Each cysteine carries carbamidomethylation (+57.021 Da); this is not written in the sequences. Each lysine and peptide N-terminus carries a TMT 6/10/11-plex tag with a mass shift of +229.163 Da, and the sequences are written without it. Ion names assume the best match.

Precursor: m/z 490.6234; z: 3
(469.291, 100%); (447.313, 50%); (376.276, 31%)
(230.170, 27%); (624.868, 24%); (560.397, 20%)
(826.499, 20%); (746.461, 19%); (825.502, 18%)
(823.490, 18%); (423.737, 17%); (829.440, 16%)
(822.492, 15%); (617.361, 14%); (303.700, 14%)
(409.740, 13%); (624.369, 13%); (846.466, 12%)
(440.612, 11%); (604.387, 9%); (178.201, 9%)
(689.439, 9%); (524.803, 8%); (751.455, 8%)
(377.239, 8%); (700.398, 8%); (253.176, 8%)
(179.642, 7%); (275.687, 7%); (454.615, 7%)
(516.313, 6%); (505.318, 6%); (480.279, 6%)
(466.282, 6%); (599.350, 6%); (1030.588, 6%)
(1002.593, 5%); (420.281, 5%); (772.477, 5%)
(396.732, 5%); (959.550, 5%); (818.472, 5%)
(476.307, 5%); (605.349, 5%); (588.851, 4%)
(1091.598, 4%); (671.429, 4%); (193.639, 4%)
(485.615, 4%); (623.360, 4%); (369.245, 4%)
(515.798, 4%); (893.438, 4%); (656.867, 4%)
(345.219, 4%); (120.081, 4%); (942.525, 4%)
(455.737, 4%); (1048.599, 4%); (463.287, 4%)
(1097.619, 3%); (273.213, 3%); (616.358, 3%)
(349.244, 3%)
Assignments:
120.081,imm. F
193.639,b1++
230.170,whole tag
376.276,y1+
409.740,y5-H2O++
447.313,y2+
455.737,b5++
469.291,p-CH4SO+++
516.313,b2-NH3+
560.397,y3+
617.361,b3-NH3+
671.429,y4-H2O+
689.439,y4+
772.477,y5-CH4SO+
818.472,y5-H2O+
846.466,b5-CH4SO+
893.438,b5-NH3+
959.550,b6-CH4SO+
1030.588,b7-CH4SO+
Proposed sequence: RFTM(ox)ELAK (prob. 99%)
PTMs: oxidation on M4
Chemical formula: C60[13C]8H114N14[15N]2O17S
Calculated mass: 1468.8478 Da
Precursor error: +0.4 ppm
Share of listed intensity explained: 47%
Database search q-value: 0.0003
Taxon: Mus musculus
Order taken from the database: F2-M4

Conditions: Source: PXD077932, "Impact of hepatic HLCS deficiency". The sample is from Mus musculus. Recorded for this sample: run type: fraction series; material: liver; genotype: Hlcs floxed; time: 24 h fasted; tmt mix: eGFP-injected control and iCre-injected Hlcs liver knockout; fraction: 8. The peptides come from proteins digested with trypsin. Instrument used: Orbitrap Fusion Lumos. Fragmentation used: HCD.